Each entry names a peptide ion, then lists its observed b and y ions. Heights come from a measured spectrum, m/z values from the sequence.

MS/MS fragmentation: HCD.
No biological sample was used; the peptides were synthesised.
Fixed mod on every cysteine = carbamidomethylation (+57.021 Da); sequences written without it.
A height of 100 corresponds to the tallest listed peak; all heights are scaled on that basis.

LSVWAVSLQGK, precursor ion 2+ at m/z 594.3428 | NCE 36
147.113 , 6.0 [y1]
201.123 , 53.0 [b2]
204.134 , 27.0 [y2]
300.192 , 7.0 [b3]
332.193 , 45.0 [y3]
444.751 , 2.0 [y8 2+]
445.277 , 26.0 [y4]
486.271 , 10.0 [b4]
494.285 , 2.0 [y9 2+]
532.309 , 75.0 [y5]
557.308 , 11.0 [b5]
631.377 , 62.0 [y6]
656.377 , 2.0 [b6]
702.414 , 100.0 [y7]
888.494 , 71.0 [y8]
987.562 , 10.0 [y9]
1074.594 , 11.0 [y10]

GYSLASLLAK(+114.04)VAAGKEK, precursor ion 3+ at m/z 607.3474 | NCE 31
147.113 , 19.0 [y1]
221.092 , 27.0 [b2]
276.155 , 5.0 [y2]
308.124 , 22.0 [b3]
461.272 , 14.0 [y4]
472.780 , 4.0 [y8 2+]
508.298 , 6.0 [y9 2+]
532.309 , 15.0 [y5]
564.840 , 18.0 [y10 2+]
603.346 , 33.0 [y6]
621.382 , 14.0 [y11 2+]
664.898 , 49.0 [y12 2+]
700.417 , 88.0 [y13 2+]
702.414 , 27.0 [y7]
756.959 , 35.0 [y14 2+]
800.475 , 100.0 [y15 2+]
944.552 , 19.0 [y8]
1015.589 , 33.0 [y9]
1128.674 , 13.0 [y10]

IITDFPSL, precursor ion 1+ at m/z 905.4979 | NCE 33
219.134 , 17.0 [y2]
227.175 , 50.0 [b2]
316.187 , 100.0 [y3]
328.223 , 6.0 [b3]
443.250 , 27.0 [b4]
463.255 , 19.0 [y4]
590.318 , 5.0 [b5]

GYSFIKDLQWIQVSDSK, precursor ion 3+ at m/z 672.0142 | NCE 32
147.113 , 35.6 [y1]
221.092 , 28.8 [b2]
234.145 , 66.1 [y2]
308.124 , 10.2 [b3]
349.172 , 8.5 [y3]
388.711 , 5.1 [y7 2+]
436.204 , 67.8 [y4]
535.272 , 67.8 [y5]
568.277 , 8.5 [b5]
619.814 , 6.8 [b10 2+]
663.331 , 100.0 [y6]
723.883 , 25.4 [y12 2+]
776.415 , 66.1 [y7]
811.398 , 10.2 [b7]
853.959 , 8.5 [y14 2+]
897.475 , 28.8 [y15 2+]
924.483 , 11.9 [b8]
962.494 , 40.7 [y8]
1052.541 , 50.8 [b9]
1238.620 , 20.3 [b10]
1318.664 , 10.2 [y11]

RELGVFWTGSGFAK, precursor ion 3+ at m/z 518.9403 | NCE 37
147.113 , 16.0 [y1]
218.150 , 26.0 [y2]
286.151 , 3.0 [b2]
365.218 , 9.0 [y3]
399.235 , 3.0 [b3]
444.740 , 6.0 [b7 2+]
456.257 , 44.0 [b4]
509.272 , 17.0 [y5]
555.325 , 100.0 [b5]
566.293 , 64.0 [y6]
567.291 , 18.0 [b10 2+]
667.341 , 66.0 [y7]
669.336 , 2.0 [b12 2+]
702.393 , 94.0 [b6]
853.420 , 18.0 [y8]
888.473 , 13.0 [b7]
1000.489 , 2.0 [y9]

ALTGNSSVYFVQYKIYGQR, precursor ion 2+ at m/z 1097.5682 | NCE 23
175.119 , 14.0 [y1]
360.199 , 41.9 [y3]
457.241 , 14.0 [b5]
523.262 , 54.8 [y4]
544.273 , 11.8 [b6]
631.305 , 14.0 [b7]
636.346 , 38.7 [y5]
730.373 , 15.1 [b8]
732.885 , 7.5 [y11 2+]
764.441 , 36.5 [y6]
869.452 , 19.4 [y14 2+]
893.436 , 24.7 [b9]
926.473 , 12.9 [y15 2+]
927.505 , 31.2 [y7]
954.984 , 28.0 [y16 2+]
1005.508 , 83.9 [y17 2+]
1040.505 , 17.2 [b10]
1055.563 , 90.3 [y8]
1139.573 , 22.6 [b11]
1154.632 , 48.4 [y9]
1301.700 , 64.5 [y10]
1430.695 , 10.8 [b13]
1464.763 , 100.0 [y11]
1558.790 , 10.8 [b14]
1563.832 , 25.8 [y12]
1650.864 , 21.5 [y13]
1671.874 , 33.3 [b15]
1834.937 , 15.1 [b16]

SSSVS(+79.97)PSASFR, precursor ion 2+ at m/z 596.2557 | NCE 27
175.071 , 17.0 [b2]
175.119 , 14.0 [y1]
262.103 , 20.0 [b3]
322.187 , 16.0 [y2]
361.172 , 17.0 [b4]
416.173 , 29.0 [y7 2+]
664.341 , 6.0 [y6]
831.340 , 100.0 [y7]
930.408 , 24.0 [y8]
1017.440 , 15.0 [y9]

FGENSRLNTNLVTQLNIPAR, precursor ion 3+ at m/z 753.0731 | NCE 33
175.119 , 12.0 [y1]
205.097 , 6.0 [b2]
334.140 , 3.0 [b3]
343.209 , 36.0 [y3]
456.293 , 10.0 [y4]
459.725 , 2.0 [b8 2+]
510.249 , 5.0 [b9 2+]
567.270 , 20.0 [b10 2+]
570.336 , 44.0 [y5]
623.812 , 15.0 [b11 2+]
673.347 , 2.0 [b12 2+]
683.420 , 36.0 [y6]
691.316 , 6.0 [b6]
804.400 , 5.0 [b7]
811.478 , 25.0 [y7]
912.526 , 100.0 [y8]
918.443 , 10.0 [b8]
1011.595 , 25.0 [y9]
1019.490 , 9.0 [b9]
1055.572 , 2.0 [y19 2+]
1124.679 , 5.0 [y10]
1133.533 , 22.0 [b10]
1246.617 , 14.0 [b11]
1345.686 , 8.0 [b12]

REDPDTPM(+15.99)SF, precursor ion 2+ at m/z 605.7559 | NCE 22
166.086 , 10.0 [y1]
253.118 , 46.0 [y2]
286.151 , 2.0 [b2]
400.154 , 3.0 [y3]
401.178 , 16.0 [b3]
406.183 , 7.0 [b7 2+]
479.700 , 22.0 [b8 2+]
497.206 , 87.0 [y4]
523.216 , 22.0 [b9 2+]
598.254 , 6.0 [y5]
613.258 , 13.0 [b5]
714.305 , 100.0 [b6]
810.334 , 4.0 [y7]
811.358 , 2.0 [b7]
958.393 , 35.0 [b8]
1045.426 , 7.0 [b9]